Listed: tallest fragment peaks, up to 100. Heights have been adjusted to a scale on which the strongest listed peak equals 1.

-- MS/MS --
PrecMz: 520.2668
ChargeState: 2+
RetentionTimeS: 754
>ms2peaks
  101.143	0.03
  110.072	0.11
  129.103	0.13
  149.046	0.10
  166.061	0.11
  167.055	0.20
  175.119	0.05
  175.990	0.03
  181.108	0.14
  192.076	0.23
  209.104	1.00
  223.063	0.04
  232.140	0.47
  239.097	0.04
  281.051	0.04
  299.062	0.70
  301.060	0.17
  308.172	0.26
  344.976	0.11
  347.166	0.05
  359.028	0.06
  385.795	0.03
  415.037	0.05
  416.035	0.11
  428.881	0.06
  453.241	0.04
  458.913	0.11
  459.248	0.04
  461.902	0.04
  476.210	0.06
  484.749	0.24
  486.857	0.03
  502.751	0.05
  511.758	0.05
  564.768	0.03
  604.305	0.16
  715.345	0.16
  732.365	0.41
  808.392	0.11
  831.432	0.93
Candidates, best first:
1. AHVQKEDGR	firm
Modified residues: none | Matched intensity: 62% | Species: Homo sapiens | Precursor neutral mass: 1038.519 Da | Order not shown by the fragments: none
What each peak is:
- imm H, 110.072
- y1, 175.119
- a2, 181.108
- b2, 209.104
- y2, 232.140
- b3, 308.172
- y3, 347.166
- y4, 476.210
- y8++, 484.749
- precursor-NH3++, 511.758
- y5, 604.305
- y6-NH3, 715.345
- y6, 732.365
- b7, 808.392
- y7, 831.432

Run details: In terms of species, the sample is from Homo sapiens. HLA class I peptidomes were profiled by immunoprecipitation and LC-MS/MS across several cancer cell lines and primary fibroblasts to examine how protein abundance and turnover shape antigen presentation. Peptides from multiple allelic binding specificities were identified, and binding motifs were determined. Conditions of this sample: strain: HCC1143; material: cells; extract: HLA class I bound peptides (immunoprecipitation); method: Q Exactive. How were the ions fragmented? By HCD.